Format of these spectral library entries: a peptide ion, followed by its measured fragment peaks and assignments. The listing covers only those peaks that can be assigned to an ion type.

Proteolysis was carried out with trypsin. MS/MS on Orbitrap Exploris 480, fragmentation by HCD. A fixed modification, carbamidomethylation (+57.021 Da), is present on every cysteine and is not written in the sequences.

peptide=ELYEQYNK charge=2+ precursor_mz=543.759
101.071; 5 = Q immonium
102.055; 10 = a1
129.102; 30 = y1-H2O
130.086; 7 = y1-NH3
136.076; 100 = Y immonium
147.113; 14 = y1
215.139; 46 = a2
225.123; 6 = b2-H2O
243.133; 8 = b2
261.155; 15 = y2
265.118; 7 = int. YE-CO
293.113; 12 = int. YE
421.172; 9 = int. YEQ
424.219; 16 = y3
534.264; 5 = y4-H2O
552.278; 14 = y4
681.320; 26 = y5
844.383; 31 = y6
Match confidence: 99%